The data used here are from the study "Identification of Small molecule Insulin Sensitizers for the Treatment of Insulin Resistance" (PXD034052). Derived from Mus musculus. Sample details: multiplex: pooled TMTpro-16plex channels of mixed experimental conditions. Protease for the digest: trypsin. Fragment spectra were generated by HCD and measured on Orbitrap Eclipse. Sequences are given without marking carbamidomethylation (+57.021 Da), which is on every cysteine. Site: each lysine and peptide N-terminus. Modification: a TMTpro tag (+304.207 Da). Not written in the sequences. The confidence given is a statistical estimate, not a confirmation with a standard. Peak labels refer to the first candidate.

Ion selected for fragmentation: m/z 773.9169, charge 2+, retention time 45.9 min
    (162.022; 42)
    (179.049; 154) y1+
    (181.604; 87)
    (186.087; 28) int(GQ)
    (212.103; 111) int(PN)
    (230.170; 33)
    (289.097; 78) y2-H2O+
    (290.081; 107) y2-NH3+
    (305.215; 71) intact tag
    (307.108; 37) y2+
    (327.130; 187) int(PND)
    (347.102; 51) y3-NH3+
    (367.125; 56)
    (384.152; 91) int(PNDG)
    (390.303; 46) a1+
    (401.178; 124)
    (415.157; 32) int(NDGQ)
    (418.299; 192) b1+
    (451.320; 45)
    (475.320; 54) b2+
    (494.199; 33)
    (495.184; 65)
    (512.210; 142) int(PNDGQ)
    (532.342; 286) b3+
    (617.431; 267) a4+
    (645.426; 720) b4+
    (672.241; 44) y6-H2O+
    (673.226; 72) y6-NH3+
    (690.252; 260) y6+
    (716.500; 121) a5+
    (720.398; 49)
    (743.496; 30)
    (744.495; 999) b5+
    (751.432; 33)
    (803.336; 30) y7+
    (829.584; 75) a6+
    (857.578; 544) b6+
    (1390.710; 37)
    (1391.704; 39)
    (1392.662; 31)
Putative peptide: LGGIVLPNDGQC
Confidence: near certain, 99%
Other contenders: none close
Modified residues: only the fixed ones
Molecular formula: C60[13C]7H112N16[15N]2O21S
Theoretical neutral mass: 1545.8146 Da
Bond coverage: 8 of 11
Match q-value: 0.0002
Protein match: Integrin beta-1 (Itgb1, P09055)
Protein positions: 290-301
Protein's organism: Mus musculus
Specificity: one end was not made by the enzyme
Stretches of unproven order: P7-G10